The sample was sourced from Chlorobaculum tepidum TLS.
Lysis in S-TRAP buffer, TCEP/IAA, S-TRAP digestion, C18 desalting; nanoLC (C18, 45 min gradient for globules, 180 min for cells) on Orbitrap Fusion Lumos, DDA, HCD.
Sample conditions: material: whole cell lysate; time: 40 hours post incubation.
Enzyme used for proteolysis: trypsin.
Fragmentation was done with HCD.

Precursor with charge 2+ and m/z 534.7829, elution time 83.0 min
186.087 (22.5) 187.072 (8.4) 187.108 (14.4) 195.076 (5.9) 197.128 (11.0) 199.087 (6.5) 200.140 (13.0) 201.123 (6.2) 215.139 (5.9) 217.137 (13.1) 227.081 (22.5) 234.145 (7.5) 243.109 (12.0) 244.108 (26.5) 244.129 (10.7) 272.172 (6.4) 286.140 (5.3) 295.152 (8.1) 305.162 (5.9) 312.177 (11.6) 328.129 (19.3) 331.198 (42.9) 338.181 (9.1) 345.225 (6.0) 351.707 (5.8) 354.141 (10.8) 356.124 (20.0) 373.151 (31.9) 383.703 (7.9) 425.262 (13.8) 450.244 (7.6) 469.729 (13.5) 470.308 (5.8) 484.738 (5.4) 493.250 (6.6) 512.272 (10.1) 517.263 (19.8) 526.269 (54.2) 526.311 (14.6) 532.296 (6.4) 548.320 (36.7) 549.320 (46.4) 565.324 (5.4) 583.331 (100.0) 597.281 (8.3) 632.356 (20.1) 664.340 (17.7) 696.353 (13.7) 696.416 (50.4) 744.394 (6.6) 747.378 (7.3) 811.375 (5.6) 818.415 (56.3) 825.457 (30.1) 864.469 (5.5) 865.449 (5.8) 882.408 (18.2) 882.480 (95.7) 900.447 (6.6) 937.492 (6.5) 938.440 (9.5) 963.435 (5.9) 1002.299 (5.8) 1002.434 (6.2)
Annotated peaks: int(GE) at 187.072; int(TL-H2O) at 197.128; int(TL) at 215.139; b2 at 244.108; y2-NH3 at 295.152; y2 at 312.177; b3 at 373.151; y3 at 425.262; parent-NH3^2+ at 526.269; y4 at 526.311; y5-H2O at 565.324; y5 at 583.331; y6 at 696.416; y7 at 825.457; y8-H2O at 864.469; y8-NH3 at 865.449; y8 at 882.480
Likeliest peptide: WGEIGTLHR
Probability: 0.99
Modified residues: none
Matched intensity: 43%
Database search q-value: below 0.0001
Source protein: L-cysteine S-thiosulfotransferase subunit SoxA (soxA, Q8KDM7)
Protein positions: 234-242
Observed mass: 1067.551 Da